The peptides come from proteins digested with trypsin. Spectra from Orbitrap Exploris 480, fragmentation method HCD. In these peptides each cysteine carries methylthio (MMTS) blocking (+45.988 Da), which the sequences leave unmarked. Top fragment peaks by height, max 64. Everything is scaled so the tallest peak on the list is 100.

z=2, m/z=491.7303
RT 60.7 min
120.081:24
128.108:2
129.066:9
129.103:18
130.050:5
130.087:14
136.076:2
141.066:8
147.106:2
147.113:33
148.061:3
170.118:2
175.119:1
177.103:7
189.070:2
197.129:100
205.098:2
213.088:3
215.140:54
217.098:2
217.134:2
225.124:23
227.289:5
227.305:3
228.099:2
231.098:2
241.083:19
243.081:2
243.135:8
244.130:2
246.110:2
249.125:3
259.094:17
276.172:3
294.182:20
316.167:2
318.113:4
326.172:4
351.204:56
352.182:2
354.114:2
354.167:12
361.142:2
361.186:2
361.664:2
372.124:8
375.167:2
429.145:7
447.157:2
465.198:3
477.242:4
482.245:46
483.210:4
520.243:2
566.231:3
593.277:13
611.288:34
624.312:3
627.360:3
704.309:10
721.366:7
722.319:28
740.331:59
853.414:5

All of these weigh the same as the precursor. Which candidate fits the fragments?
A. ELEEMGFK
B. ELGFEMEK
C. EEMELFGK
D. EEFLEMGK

Choice A, ELEEMGFK. Ion types: b and y; matched: 8 for A, 4 for B, 4 for C and 3 for D.

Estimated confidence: 99%
Annotated peaks: 147.113: y1 | 294.182: y2 | 351.204: y3 | 482.245: y4 | 611.288: y5 | 740.331: y6 | 853.414: y7 | 243.135: b2 | 129.103: y1-18 | 130.087: y1-17 | 276.172: y2-18 | 593.277: y5-18 | 722.319: y6-18 | 361.664: y6-18(2+) | 225.124: b2-18 | 354.167: b3-18 | 215.140: a2 | 177.103: int. GF-28 | 189.070: int. MG | 205.098: int. GF | 231.098: int. EE-28 | 241.083: int. EE-18 | 259.094: int. EE | 318.113: int. EMG | 447.157: int. EEMG | 120.081: imm(F)